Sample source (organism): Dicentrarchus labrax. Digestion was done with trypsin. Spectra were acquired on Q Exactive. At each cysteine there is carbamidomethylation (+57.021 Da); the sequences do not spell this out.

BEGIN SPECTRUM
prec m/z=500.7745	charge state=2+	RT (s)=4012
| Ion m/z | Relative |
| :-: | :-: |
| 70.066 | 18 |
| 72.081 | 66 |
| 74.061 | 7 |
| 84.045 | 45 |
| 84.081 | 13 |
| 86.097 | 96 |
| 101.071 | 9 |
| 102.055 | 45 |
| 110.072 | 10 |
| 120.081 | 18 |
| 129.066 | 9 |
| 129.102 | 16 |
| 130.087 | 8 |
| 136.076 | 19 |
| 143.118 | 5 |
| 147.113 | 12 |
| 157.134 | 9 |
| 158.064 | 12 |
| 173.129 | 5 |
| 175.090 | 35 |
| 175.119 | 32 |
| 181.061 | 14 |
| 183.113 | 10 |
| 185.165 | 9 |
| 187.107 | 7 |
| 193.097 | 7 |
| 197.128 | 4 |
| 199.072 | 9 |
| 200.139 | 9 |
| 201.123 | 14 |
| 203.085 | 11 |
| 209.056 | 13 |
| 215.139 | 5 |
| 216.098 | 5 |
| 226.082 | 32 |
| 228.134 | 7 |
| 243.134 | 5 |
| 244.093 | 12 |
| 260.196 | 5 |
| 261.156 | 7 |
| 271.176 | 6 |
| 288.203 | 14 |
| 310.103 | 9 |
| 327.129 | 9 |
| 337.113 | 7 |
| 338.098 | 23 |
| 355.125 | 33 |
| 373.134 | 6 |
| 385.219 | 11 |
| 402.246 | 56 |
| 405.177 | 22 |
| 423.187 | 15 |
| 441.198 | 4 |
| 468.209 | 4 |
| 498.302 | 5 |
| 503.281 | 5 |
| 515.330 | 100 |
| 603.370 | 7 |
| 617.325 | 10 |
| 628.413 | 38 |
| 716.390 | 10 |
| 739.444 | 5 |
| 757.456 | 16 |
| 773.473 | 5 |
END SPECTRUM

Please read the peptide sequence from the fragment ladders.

The uncharged mass of the precursor at m/z 500.7745 (2+) is 999.534 Da.

The y ladder begins at 19.018 (water plus a proton) and is read from the C-terminus:
y1 175.119: +156.101 = R
y2 288.203: +113.084 = L/I
y3 402.246: +114.043 = N
y4 515.330: +113.084 = L/I
y5 628.413: +113.083 = L/I
y6 757.456: +129.043 = E
Step from the final y ion to the whole peptide (MH+): 243.09 = maybe D + Q, or E + N, or G + W; order not shown

b ladder, starting at 1.007 for a proton, read from the N-terminus:
b2 244.093: +243.086 = maybe D + Q, or E + N, or G + W; order not shown
b3 373.134: +129.041 = E

These steps get as far as [gap 243.086]ELLNLR, leaving the gaps open. Each L may be isoleucine.

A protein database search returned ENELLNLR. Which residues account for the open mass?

243.086: EN, 243.086 by calculation
Whole peptide: calculated 999.535 Da, measured 999.534.

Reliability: high, 99%
Annotated peaks: 84.045: immonium E-H2O; 86.097: immonium L/I; 102.055: a1+; 175.119: y1+; 200.139: internal-LN-CO; 215.139: internal-EL-CO; 216.098: a2+; 226.082: b2-H2O+; 228.134: internal-LN; 243.134: internal-EL; 244.093: b2+; 271.176: y2-NH3+; 288.203: y2+; 355.125: b3-H2O+; 373.134: b3+; 385.219: y3-NH3+; 402.246: y3+; 468.209: b4-H2O+; 498.302: y4-NH3+; 515.330: y4+; 628.413: y5+; 739.444: y6-H2O+; 757.456: y6+